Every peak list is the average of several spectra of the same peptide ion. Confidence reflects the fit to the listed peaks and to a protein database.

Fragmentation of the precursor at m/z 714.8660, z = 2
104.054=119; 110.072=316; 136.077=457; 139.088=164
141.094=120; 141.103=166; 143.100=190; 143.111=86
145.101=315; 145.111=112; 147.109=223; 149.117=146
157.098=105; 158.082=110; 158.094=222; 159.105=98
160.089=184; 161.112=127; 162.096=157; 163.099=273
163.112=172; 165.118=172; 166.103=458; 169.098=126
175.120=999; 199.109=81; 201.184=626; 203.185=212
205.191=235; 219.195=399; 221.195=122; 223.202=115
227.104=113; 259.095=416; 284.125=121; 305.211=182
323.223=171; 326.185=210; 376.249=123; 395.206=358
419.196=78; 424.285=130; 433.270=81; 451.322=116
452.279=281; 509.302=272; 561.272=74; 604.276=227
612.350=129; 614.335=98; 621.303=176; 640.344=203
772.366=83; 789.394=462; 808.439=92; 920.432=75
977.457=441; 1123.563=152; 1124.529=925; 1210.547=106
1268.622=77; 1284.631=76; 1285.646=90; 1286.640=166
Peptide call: [iTRAQ8plex]-FGMPAPEGYR [99%]
Modified residues: an iTRAQ 8-plex tag on the N-terminus
Calculated monoisotopic mass: 1427.7174 Da
Explained intensity: 37%
Cleavages seen: 6 of 9
From protein: Acetyl-coenzyme A carboxylase carboxyl transferase subunit alpha (accA, P0ABD5)
Position in protein: 132-141
Organism: Escherichia coli
Residues whose order the peaks leave open: P4-A5, P6-E7, G8-Y9
Matched peaks:
| m/z | ion |
|---|---|
| 104.054 | immonium M |
| 136.077 | immonium Y |
| 158.094 | y1-NH3 |
| 175.120 | y1 |
| 284.125 | internal PEG |
| 305.211 | intact tag |
| 395.206 | y3 |
| 424.285 | a1 |
| 452.279 | b1 |
| 509.302 | b2 |
| 604.276 | y5-NH3 |
| 612.350 | a3 |
| 621.303 | y5 |
| 640.344 | b3 |
| 772.366 | y7-NH3 |
| 789.394 | y7 |
| 808.439 | b5 |
| 920.432 | y8 |
| 977.457 | y9 |

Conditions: Organism of origin: Escherichia coli. For these spectra the fragmentation method was HCD.